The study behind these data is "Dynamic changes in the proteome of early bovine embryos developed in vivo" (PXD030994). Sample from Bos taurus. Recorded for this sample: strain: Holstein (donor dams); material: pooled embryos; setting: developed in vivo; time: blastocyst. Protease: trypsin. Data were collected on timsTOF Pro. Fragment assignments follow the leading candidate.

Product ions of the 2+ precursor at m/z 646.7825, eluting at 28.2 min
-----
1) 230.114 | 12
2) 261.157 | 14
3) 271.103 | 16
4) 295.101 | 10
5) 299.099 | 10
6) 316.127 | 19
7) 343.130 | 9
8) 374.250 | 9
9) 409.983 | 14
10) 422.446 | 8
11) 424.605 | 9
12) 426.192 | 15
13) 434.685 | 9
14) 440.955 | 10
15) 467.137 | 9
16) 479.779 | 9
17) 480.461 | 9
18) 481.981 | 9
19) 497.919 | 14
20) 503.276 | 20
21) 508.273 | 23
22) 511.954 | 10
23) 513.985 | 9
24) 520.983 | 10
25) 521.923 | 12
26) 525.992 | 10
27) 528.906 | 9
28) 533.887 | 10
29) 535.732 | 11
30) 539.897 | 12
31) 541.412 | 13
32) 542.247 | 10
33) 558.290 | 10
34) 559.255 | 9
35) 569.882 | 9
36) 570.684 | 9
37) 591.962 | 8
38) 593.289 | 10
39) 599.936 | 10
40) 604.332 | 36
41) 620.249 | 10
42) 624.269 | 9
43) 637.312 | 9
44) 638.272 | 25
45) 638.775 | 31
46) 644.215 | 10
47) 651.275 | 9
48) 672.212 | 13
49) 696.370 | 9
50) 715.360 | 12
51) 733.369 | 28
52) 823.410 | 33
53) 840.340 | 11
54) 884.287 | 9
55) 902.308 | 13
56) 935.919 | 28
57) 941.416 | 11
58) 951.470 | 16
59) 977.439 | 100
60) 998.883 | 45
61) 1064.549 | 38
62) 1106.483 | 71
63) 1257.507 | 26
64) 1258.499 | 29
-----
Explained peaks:
977.439  y8
1106.483  y9
604.332  y5
638.775  p-NH3^2 isotope
733.369  y6
638.272  p-NH3^2
503.276  y4
316.127  b2
261.157  y2
715.360  y6-H2O
Peptide: WEDEETELNK [firm]
Modifications: none; Molecular formula: C55H81N13O23; Mass error: -4.9 ppm; Share of listed intensity explained: 33%; Bond coverage: 6 of 9; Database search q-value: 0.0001; Protein match: Cysteine--tRNA ligase, cytoplasmic (CARS1, A0AAF6DLF4)